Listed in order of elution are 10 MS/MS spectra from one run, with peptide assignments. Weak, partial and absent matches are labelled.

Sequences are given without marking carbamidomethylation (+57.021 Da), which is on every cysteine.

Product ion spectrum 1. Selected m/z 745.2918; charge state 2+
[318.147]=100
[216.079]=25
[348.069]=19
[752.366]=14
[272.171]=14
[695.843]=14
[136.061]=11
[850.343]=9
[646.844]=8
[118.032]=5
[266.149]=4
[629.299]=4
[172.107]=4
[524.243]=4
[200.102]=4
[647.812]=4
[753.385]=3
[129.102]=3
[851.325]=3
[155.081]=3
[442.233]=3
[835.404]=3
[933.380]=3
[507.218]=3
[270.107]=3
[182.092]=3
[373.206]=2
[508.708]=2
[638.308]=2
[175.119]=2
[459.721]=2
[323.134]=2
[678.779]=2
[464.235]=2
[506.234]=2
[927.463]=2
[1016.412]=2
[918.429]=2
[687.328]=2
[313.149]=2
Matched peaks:
175.119: y1
272.171: y2
850.343: y7
200.102: b2
752.366: y7-H3PO4
933.380: y8-H3PO4
182.092: b2-H2O
270.107: b3-NH3
172.107: a2
Rank 1: QASATT[Phospho]PGQES[Phospho]PR [70%]; else QASAT[Phospho]TPGQES[Phospho]PR [15%]; else QAS[Phospho]ATTPGQES[Phospho]PR [5%]
The doubt is over which residue is modified.

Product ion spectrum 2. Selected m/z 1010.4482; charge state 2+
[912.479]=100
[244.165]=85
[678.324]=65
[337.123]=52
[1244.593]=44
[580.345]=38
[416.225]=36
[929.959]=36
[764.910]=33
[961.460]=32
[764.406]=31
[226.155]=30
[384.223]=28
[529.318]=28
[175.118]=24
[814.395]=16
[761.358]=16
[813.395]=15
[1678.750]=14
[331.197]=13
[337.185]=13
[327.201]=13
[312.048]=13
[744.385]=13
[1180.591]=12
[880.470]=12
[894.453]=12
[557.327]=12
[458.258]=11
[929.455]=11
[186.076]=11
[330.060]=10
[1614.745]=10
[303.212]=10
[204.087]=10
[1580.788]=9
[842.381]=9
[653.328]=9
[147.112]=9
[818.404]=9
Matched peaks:
147.112: y1
244.165: y2
678.324: y6
458.258: b4
557.327: b5
818.404: b7
226.155: y2-H2O
327.201: y3-H3PO4
384.223: y4-H3PO4
580.345: y6-H3PO4
761.358: y7-H3PO4
1244.593: b11-H3PO4
1678.750: b15-H3PO4
331.197: a3
961.460: prec-H3PO4^2
Rank 1: KTEVVM[Oxidation]NSQQT[Phospho]PVGT[Phospho]PK [90%]; else KTEVVM[Oxidation]NS[Phospho]QQTPVGT[Phospho]PK [10%]
The doubt is over which residue is modified.
Residues whose order the peaks leave open: K1-V4, M6-N7, S8-T11, P12-T15

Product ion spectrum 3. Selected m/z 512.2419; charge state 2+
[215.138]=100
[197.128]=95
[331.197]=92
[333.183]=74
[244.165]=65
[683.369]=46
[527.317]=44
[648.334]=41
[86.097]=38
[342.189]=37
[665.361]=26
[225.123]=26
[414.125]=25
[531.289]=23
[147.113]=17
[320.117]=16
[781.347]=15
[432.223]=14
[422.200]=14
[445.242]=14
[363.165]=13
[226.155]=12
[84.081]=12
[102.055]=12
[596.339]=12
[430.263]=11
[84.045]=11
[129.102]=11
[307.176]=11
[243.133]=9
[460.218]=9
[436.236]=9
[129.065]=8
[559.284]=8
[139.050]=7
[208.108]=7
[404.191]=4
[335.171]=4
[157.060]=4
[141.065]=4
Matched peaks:
147.113: y1
244.165: y2
331.197: y3
430.263: y4
527.317: y5
781.347: y7
243.133: b2
129.102: y1-H2O
226.155: y2-H2O
596.339: y6-H3PO4
683.369: y7-H3PO4
342.189: y7-H3PO4^2
225.123: b2-H2O
102.055: a1
215.138: a2
197.128: int. PV
84.045: E-H2O immonium
84.081: K-NH3 immonium
86.097: L/I immonium
Rank 1: ELSS[Phospho]PVSPK [90%]; else ELS[Phospho]SPVSPK [5%]
The doubt is over which residue is modified.
Residues whose order the peaks leave open: E1-L2, S3-S4

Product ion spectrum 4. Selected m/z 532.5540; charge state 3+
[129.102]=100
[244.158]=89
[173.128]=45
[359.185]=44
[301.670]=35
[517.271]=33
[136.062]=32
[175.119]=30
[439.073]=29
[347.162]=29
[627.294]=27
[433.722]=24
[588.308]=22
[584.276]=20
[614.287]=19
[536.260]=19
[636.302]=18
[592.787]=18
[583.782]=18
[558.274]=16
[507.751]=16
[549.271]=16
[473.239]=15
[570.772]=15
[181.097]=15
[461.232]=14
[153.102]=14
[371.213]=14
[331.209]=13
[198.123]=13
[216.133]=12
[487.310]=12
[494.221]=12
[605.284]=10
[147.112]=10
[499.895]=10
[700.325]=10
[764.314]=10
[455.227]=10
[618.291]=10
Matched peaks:
175.119: y1
487.310: y4
244.158: y4^2
301.670: y5^2
359.185: y6^2
473.239: y8^2
216.133: b2
371.213: y3-NH3
507.751: y9-H3PO4^2
558.274: y10-H3PO4^2
198.123: b2-H2O
499.895: prec-H3PO4^3
Rank 1: KSS[Phospho]TS[Phospho]IDDDVGRR [70%]; else KS[Phospho]STS[Phospho]IDDDVGRR [20%]
The doubt is over which residue is modified.

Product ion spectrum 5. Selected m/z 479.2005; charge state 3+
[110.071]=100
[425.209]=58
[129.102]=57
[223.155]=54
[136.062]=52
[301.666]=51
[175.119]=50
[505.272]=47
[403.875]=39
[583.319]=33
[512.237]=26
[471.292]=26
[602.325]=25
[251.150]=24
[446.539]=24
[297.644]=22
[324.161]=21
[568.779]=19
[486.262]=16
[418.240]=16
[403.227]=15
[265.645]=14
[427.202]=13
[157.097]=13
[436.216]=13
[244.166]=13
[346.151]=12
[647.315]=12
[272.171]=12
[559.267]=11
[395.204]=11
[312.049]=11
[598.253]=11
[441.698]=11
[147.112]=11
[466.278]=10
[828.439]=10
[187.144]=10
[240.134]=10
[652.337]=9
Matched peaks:
175.119: y1
403.227: y3
647.315: y5
324.161: y5^2
251.150: b2
486.262: y4-CH4SO
583.319: y5-CH4SO
427.202: y7-H3PO4^2
346.151: b6-H3PO4^2
223.155: a2
446.539: prec-H3PO4^3
110.071: H immonium
Rank 1: HIM[Oxidation]SHS[Phospho]PM[Oxidation]VER [98%]
Residues whose order the peaks leave open: H1-I2, M3-S6, P7-M8, V9-E10

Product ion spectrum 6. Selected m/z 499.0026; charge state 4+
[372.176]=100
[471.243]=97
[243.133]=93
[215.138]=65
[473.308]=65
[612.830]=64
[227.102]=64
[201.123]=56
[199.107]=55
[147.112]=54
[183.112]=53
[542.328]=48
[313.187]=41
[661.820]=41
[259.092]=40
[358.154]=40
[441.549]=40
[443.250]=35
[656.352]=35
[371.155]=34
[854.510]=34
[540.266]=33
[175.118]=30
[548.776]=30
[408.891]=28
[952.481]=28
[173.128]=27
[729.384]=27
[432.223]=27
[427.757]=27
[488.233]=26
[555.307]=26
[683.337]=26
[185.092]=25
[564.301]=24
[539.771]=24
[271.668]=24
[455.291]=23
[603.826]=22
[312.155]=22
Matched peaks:
147.112: y1
473.308: y4
952.481: y8
548.776: y10^2
661.820: y12^2
441.549: y12^3
243.133: b2
372.176: b3
471.243: b4
542.328: y5-H3PO4
271.668: y5-H3PO4^2
854.510: y8-H3PO4
427.757: y8-H3PO4^2
539.771: y10-H2O^2
564.301: y11-H3PO4^2
612.830: y12-H3PO4^2
656.352: y13-H3PO4^2
215.138: a2
443.250: a4
173.128: int. LS-CO
183.112: int. LS-H2O
185.092: int. SP
199.107: int. PT
201.123: int. LS
227.102: int. PE
259.092: int. EE
313.187: int. PSK
371.155: int. SPEG
Rank 1: IEEVLSPEGSPSKS[Phospho]PTKK [98%]
Residues whose order the peaks leave open: I1-E2, L5-S6, P7-E8, G9-S10, P11-S14, P15-K17

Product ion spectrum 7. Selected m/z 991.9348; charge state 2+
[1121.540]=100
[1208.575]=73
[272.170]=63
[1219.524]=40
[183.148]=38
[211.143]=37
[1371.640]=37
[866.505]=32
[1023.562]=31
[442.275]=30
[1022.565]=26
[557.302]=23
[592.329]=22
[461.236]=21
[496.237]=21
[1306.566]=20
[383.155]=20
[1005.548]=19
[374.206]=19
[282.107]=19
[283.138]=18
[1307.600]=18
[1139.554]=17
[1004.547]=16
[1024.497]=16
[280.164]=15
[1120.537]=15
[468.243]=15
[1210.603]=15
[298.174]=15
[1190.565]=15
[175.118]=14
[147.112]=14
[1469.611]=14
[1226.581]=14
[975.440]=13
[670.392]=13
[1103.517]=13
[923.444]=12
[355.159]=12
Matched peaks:
147.112: y1
592.329: y6
1219.524: y11
1306.566: y12
1469.611: y13
923.444: y9-H3PO4
1024.497: y10-H3PO4
1121.540: y11-H3PO4
1208.575: y12-H3PO4
1371.640: y13-H3PO4
383.155: b4-H2O
496.237: b5-H2O
280.164: int. SPL-H2O
298.174: int. SPL
374.206: int. PLY
461.236: int. SPLY
Rank 1: ESSPLYSPTFS[Phospho]DSTSAVK [75%]

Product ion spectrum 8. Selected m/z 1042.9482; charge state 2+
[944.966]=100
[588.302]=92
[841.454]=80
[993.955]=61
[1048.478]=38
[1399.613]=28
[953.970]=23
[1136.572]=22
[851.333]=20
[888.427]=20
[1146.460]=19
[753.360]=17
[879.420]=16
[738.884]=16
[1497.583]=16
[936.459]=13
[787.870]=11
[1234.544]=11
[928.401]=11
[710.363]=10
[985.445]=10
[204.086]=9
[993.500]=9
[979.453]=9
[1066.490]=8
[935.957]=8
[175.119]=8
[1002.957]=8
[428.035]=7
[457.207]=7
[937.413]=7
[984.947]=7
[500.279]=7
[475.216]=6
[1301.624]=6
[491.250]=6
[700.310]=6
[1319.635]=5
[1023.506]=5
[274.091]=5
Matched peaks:
491.250: y4
588.302: y5
841.454: y7
1234.544: y10
787.870: y13^2
851.333: b8
1497.583: b13
1136.572: y10-H3PO4
738.884: y13-H3PO4^2
753.360: b8-H3PO4
979.453: b10-H3PO4
1146.460: b11-H3PO4
1399.613: b13-H3PO4
700.310: b13-H3PO4^2
928.401: b17-H3PO4^2
993.955: prec-H3PO4^2
457.207: int. PPFD
710.363: int. PRPPFD
Rank 1: SGQAS[Phospho]PSRPES[Phospho]PRPPFDL [65%]; else S[Phospho]GQASPSRPES[Phospho]PRPPFDL [20%]
The doubt is over which residue is modified.

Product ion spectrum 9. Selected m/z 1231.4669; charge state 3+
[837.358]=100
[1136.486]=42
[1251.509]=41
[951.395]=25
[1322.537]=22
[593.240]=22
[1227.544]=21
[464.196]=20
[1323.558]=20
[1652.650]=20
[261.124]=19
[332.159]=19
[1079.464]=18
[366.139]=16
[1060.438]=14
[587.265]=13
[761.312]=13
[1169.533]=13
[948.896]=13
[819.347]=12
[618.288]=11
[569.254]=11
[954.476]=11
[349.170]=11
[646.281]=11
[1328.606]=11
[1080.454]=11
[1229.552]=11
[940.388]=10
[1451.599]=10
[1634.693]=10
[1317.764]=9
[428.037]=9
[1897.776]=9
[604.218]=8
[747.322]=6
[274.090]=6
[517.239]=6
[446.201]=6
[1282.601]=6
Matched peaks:
349.170: y3
464.196: y4
593.240: y5
837.358: y7
951.395: y8
1079.464: y10
1136.486: y11
446.201: b4
517.239: b5
618.288: b6
747.322: b7
819.347: y7-H2O
261.124: int. PY
332.159: int. PYA
Rank 1: GQPYATEWS[Phospho]DDESGNPFGGS[Phospho]EANGGANPFEDDSK [45%]; else GQPYATEWSDDES[Phospho]GNPFGGS[Phospho]EANGGANPFEDDSK [25%]; else GQPYATEWS[Phospho]DDES[Phospho]GNPFGGSEANGGANPFEDDSK [20%]
The doubt is over which residue is modified.

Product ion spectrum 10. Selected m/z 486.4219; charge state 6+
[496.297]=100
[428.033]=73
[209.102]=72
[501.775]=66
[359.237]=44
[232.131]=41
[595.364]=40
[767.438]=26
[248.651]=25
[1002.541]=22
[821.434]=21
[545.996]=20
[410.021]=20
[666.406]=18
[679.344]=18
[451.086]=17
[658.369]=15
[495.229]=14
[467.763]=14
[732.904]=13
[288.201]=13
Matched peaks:
288.201: y2
359.237: y3
496.297: y4
248.651: y4^2
595.364: y5
666.406: y6
767.438: y7
209.102: b2
495.229: b5
679.344: b7
732.904: b14^2
658.369: int. PIRPGH
Rank 1: AHSAQIAKPIRPGHYPASS[Phospho]PTAVHAIR [50%]; else AHSAQIAKPIRPGHYPAS[Phospho]SPTAVHAIR [25%]; else AHSAQIAKPIRPGHY[Phospho]PASSPTAVHAIR [10%]
The doubt is over which residue is modified.

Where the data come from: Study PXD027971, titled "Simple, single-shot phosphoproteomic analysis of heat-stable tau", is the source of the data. The study's record names Macaca mulatta and Rattus norvegicus. Recorded for this sample: material: dorsolateral prefrontal cortex; time: 25.3 years of age; age group: aged; extract: heat-stable fraction, TiO2 phosphopeptide enrichment. The digesting enzyme was trypsin. The instrument in this experiment was Q Exactive.